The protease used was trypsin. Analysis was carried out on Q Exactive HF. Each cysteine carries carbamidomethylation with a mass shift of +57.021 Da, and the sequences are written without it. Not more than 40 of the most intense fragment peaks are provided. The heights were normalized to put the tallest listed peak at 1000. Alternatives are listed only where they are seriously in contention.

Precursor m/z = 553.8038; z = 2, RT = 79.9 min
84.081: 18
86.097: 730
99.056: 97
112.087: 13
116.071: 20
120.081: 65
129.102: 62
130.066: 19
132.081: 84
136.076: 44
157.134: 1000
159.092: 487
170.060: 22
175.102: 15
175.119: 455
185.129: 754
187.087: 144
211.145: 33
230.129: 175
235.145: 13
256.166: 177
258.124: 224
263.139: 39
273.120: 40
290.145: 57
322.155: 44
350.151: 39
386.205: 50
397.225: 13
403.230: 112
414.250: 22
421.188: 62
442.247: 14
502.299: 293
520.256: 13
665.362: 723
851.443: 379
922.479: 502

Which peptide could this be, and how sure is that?
ALAWYVLDR
Confidence: confident

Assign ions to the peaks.
86.097 -> imm L/I, 112.087 -> imm R-NH3, 136.076 -> imm Y, 157.134 -> a2, 159.092 -> imm W, 175.119 -> y1, 185.129 -> b2, 230.129 -> AW-CO internal, 235.145 -> YV-CO internal, 256.166 -> b3, 258.124 -> AW internal, 263.139 -> YV internal, 273.120 -> y2-NH3, 290.145 -> y2, 322.155 -> WY-CO internal, 350.151 -> WY internal, 386.205 -> y3-NH3, 403.230 -> y3, 414.250 -> a4, 421.188 -> AWY internal, 442.247 -> b4, 502.299 -> y4, 520.256 -> AWYV internal, 665.362 -> y5, 851.443 -> y6, 922.479 -> y7

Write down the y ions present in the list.
y1, y2, y3, y4, y5, y6 and y7.